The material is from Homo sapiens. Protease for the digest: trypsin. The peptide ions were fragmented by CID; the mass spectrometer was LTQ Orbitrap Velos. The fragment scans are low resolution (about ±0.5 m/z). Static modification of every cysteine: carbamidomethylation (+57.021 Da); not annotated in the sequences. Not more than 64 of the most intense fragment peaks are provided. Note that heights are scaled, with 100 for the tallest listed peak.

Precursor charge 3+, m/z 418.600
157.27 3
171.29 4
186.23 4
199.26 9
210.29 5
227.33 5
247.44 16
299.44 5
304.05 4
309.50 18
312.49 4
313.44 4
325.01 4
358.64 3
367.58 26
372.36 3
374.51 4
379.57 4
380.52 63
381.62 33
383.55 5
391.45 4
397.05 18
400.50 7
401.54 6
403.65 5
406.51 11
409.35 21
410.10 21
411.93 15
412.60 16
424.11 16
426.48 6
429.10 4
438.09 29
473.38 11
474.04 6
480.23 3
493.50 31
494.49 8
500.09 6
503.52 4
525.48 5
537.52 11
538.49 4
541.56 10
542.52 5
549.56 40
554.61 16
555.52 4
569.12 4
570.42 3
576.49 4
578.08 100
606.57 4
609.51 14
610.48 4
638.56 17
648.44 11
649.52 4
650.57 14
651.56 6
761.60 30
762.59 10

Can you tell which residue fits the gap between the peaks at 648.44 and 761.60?
Measured gap 113.16 versus residue mass 113.08: a match to leucine or isoleucine (L/I).

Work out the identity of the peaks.
210.29,y2
309.50,y3
380.52,y4
493.50,y5
247.44,y5++
606.57,y6
304.05,y6++
500.09,y9++
549.56,y10++
578.08,y11++
157.27,b2
648.44,b6
325.01,b6++
761.60,b7
438.09,b8++
473.38,b9++
424.11,y8-H2O++
494.49,y5 isotope
649.52,b6 isotope
762.59,b7 isotope

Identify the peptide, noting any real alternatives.
1. VGVK[Label:13C(6)]EELLAVGK[Label:13C(6)] | 99%

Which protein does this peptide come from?
Proliferation marker protein Ki-67 (MKI67, P46013), residues 1032 to 1043.

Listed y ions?
y2, y3, y4, y5, y6, y9, y10 and y11.

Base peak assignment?
The signal at m/z 578.08 is annotated y11++: the last 11 residues (GVKEELLAVGK), charge 2+.